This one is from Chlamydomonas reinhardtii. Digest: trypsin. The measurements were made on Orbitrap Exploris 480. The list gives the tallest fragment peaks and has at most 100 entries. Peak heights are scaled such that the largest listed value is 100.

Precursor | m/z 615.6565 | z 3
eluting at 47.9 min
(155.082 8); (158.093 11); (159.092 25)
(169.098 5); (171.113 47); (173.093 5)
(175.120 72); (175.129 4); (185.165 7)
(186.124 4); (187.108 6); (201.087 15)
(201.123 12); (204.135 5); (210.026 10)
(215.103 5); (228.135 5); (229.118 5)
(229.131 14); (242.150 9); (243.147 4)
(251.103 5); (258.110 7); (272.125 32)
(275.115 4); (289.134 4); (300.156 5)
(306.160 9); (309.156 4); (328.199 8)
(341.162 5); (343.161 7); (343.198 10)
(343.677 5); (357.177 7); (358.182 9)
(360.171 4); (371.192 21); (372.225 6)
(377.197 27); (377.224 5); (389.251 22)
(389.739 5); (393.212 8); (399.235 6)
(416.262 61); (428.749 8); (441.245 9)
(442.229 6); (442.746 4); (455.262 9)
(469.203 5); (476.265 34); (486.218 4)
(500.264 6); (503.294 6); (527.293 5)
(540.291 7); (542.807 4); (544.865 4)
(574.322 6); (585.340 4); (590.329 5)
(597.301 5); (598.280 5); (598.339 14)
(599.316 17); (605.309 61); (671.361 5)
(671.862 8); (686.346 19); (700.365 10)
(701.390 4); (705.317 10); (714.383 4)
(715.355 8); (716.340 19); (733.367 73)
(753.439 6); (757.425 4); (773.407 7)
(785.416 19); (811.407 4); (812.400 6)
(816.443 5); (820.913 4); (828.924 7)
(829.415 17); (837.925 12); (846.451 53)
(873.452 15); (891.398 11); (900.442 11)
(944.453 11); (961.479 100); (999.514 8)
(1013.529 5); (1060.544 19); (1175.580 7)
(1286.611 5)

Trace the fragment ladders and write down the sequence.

With a charge of 3+, the precursor at m/z 615.6565 amounts to 1843.948 Da as a neutral molecule.

y series (read from the C-terminus; start 19.018, water plus a proton):
y1 175.120: +156.102 = R
y2 306.160: +131.040 = M
y3 377.197: +71.037 = A
y4 476.265: +99.068 = V
y5 605.309: +129.044 = E
y6 733.367: +128.058 = Q
y7 846.451: +113.084 = L/I
y8 961.479: +115.028 = D
y9 1060.544: +99.065 = V
y10 1175.580: +115.036 = D
The whole peptide (MH+) lies 669.37 above the last y ion, matching an unresolved gap

The b ions, taken from the N-terminus, build up from a proton (1.007):
b2 243.147: +242.140 = tentatively E + L/I, or K + N, order unknown
b? 785.416: +542.269 = an unresolved gap
b? 999.514: +214.098 = tentatively D + V, order unknown

b 243.147 plus y 1175.580 differs from the neutral mass plus two protons by 427.24 = an unresolved gap

Sequence with mass gaps: [gap 242.140][gap 427.24]DVDLQEVAMR. Mass does not tell L from I, so L stands for either.

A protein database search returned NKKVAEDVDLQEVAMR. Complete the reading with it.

242.140 = NK (calculated 242.138)
427.24 = KVAE (calculated 427.243)
Calculated mass 1843.946 Da; observed 1843.948 Da.

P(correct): 99%
Fragment annotation:
m/z 961.479: y8
m/z 733.367: y6
m/z 175.120: y1
m/z 605.309: y5
m/z 846.451: y7
m/z 171.113: int. VA
m/z 476.265: y4
m/z 377.197: y3
m/z 371.192: int. LQE
m/z 785.416: b7
m/z 1060.544: y9
m/z 716.340: y6-NH3
m/z 201.087: int. AE
m/z 201.123: int. DL-CO
m/z 944.453: y8-NH3
m/z 158.093: y1-NH3
m/z 358.182: y6-H2O++
m/z 242.150: int. LQ
m/z 306.160: y2
m/z 715.355: y6-H2O
m/z 393.212: b7++
m/z 999.514: b9
m/z 258.110: int. QE
m/z 357.177: int. DLQ
m/z 1175.580: y10
m/z 187.108: int. DV-CO
m/z 500.264: b9++
m/z 229.118: int. DL
m/z 300.156: int. VAE
m/z 1286.611: y11-H2O
m/z 173.093: int. AE-CO
m/z 215.103: int. DV
m/z 360.171: y3-NH3
m/z 757.425: a7
m/z 442.746: b8++
m/z 243.147: b2
m/z 289.134: y2-NH3
m/z 186.124: b3++
m/z 486.218: int. DLQE